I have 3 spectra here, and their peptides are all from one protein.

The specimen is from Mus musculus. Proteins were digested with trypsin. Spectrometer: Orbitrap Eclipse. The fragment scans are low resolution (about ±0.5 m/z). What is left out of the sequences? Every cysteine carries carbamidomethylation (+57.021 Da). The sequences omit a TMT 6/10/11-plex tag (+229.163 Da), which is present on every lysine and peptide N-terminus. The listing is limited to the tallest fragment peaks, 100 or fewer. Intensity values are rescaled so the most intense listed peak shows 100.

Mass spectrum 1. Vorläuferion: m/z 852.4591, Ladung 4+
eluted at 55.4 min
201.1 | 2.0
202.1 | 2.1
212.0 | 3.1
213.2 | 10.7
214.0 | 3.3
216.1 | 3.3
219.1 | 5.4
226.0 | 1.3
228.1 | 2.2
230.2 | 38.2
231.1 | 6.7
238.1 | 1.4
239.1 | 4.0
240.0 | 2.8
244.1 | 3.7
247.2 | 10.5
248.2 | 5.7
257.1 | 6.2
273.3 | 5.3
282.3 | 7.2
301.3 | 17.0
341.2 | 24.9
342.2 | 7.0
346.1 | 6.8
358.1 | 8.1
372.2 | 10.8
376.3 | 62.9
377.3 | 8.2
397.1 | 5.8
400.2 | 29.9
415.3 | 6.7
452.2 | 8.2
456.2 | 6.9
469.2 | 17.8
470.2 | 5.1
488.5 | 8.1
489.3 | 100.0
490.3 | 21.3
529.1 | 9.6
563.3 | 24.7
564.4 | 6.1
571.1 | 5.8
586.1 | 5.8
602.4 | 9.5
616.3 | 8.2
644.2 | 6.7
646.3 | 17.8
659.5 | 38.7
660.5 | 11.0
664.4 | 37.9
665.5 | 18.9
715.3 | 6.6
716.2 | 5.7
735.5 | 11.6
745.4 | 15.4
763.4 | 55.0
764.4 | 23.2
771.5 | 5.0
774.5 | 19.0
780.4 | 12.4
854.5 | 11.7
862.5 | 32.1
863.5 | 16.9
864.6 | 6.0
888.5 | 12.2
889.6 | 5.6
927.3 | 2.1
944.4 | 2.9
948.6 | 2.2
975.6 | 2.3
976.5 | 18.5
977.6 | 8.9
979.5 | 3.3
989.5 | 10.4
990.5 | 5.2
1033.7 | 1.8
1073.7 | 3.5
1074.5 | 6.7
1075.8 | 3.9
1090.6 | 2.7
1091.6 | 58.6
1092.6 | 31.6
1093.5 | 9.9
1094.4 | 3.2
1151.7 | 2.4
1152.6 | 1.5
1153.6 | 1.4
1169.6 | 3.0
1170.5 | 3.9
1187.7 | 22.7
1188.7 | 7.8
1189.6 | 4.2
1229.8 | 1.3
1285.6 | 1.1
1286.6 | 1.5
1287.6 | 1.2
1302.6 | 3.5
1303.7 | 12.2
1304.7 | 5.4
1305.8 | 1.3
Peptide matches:
  AVYTVVNDPDQQFVVVTDPTTNDGILK (99%)
Annotated peaks: a1+ 273.3 | b1+ 301.3 | y1+ 376.3 | y1+ isotope 377.3 | b2+ 400.2 | y2+ 489.3 | y2+ isotope 490.3 | b3+ 563.3 | b3+ isotope 564.4 | y3+ 602.4 | b4-H2O+ 646.3 | y4+ 659.5 | y4+ isotope 660.5 | b4+ 664.4 | b4+ isotope 665.5 | a5+ 735.5 | b5-H2O+ 745.4 | b5+ 763.4 | b5+ isotope 764.4 | y5+ 774.5 | b12++ 780.4 | b6+ 862.5 | b6+ isotope 863.5 | y6+ 888.5 | y6+ isotope 889.6 | a7+ 948.6 | b7+ 976.5 | b7+ isotope 977.6 | y7+ 989.5 | y7+ isotope 990.5 | b8-NH3+ 1074.5 | y8+ 1090.6 | b8+ 1091.6 | b8+ isotope 1092.6 | y9-H2O+ 1169.6 | y9+ 1187.7 | b10+ 1303.7 | b10+ isotope 1304.7

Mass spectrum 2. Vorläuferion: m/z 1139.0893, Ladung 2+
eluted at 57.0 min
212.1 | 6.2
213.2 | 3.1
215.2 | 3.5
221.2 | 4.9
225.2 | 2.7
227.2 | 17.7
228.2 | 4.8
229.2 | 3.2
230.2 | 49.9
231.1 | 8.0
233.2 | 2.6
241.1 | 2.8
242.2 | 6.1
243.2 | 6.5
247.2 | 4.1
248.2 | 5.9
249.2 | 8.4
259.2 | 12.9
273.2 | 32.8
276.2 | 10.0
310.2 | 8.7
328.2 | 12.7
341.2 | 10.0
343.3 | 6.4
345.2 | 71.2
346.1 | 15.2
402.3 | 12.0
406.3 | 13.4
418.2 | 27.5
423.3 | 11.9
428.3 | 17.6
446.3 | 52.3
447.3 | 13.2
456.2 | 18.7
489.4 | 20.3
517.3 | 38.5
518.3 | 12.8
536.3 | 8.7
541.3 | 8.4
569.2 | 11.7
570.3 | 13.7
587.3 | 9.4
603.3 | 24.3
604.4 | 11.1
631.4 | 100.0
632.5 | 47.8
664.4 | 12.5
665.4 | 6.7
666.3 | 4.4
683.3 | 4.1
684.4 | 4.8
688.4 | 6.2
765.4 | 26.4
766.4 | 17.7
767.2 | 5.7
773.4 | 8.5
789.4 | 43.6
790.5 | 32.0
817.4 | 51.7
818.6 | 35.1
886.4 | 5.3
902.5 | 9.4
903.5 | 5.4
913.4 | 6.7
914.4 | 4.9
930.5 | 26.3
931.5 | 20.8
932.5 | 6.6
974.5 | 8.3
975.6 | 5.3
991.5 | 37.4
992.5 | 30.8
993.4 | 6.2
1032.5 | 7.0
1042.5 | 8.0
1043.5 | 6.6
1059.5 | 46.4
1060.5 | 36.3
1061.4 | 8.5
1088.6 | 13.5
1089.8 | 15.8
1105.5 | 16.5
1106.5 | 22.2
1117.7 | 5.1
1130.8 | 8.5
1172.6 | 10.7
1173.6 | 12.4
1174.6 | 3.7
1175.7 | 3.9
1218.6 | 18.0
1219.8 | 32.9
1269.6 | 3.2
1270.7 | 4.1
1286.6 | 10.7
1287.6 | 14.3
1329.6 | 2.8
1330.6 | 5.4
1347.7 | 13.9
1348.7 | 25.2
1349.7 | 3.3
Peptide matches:
  DTANWLEINPETGAIFTR (99%)
Annotated peaks: y2+ 276.2 | b1+ 345.2 | y3-NH3+ 406.3 | a2+ 418.2 | y3+ 423.3 | b2-H2O+ 428.3 | b2+ 446.3 | b2+ isotope 447.3 | a3+ 489.4 | b3+ 517.3 | y4+ 536.3 | a4+ 603.3 | b4+ 631.4 | b4+ isotope 632.5 | y6+ 664.4 | y6+ isotope 665.4 | y7+ 765.4 | a5+ 789.4 | b5+ 817.4 | a6+ 902.5 | b6-NH3+ 913.4 | b6-NH3+ isotope 914.4 | b6+ 930.5 | y9-NH3+ 974.5 | y9-NH3+ isotope 975.6 | y9+ 991.5 | b7-NH3+ 1042.5 | b7-NH3+ isotope 1043.5 | b7+ 1059.5 | b7+ isotope 1060.5 | y10-NH3+ 1088.6 | y10+ 1105.5 | b8+ 1172.6 | y11+ 1218.6 | b9-NH3+ 1269.6 | b9+ 1286.6 | y12-H2O+ 1329.6 | y12-NH3+ 1330.6 | y12+ 1347.7

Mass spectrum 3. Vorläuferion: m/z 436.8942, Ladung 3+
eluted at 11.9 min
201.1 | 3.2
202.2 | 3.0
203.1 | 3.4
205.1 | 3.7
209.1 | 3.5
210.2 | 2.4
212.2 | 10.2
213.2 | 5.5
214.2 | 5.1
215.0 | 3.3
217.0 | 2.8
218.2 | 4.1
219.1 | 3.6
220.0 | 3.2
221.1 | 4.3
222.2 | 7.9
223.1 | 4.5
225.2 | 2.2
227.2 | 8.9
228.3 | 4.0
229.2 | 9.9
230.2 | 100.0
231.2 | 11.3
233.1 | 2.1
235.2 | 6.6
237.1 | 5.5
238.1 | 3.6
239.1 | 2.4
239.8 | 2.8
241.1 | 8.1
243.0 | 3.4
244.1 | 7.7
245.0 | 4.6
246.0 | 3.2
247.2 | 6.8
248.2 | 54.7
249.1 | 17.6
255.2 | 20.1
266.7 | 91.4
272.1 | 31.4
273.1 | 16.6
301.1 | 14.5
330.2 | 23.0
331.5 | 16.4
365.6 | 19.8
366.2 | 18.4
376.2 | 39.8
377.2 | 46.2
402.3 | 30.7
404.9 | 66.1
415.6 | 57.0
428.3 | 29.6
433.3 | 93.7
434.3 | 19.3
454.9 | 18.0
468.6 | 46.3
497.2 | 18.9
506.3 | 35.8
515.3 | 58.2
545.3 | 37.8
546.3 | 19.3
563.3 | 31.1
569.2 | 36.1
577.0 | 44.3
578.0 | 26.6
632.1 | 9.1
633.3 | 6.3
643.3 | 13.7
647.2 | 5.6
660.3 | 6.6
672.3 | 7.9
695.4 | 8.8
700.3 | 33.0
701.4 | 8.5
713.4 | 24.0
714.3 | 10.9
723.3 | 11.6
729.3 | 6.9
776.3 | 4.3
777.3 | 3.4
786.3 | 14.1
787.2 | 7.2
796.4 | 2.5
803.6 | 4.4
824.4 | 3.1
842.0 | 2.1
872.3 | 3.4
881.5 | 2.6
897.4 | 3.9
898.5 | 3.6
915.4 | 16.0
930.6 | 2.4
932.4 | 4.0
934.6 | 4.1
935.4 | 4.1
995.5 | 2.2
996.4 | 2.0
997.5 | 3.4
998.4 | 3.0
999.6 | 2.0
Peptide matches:
  FEGCTGRPR (99%)
Annotated peaks: y2-NH3+ 255.2 | y2+ 272.1 | b1+ 377.2 | y7++ 402.3 | y3+ 428.3 | b2+ 506.3 | b3+ 563.3 | b4+ 723.3 | y7-NH3+ 786.3 | y7-NH3+ isotope 787.2 | b5+ 824.4 | b6+ 881.5 | y8-NH3+ 915.4 | y8+ 932.4

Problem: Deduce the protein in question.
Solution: Cadherin-1 (Cdh1, P09803).

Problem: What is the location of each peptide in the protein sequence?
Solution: FEGCTGRPR (59-67), AVYTVVNDPDQQFVVVTDPTTNDGILK (413-439), DTANWLEINPETGAIFTR (530-547).

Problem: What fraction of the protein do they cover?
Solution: That is 54 of 884 residues, so 6%.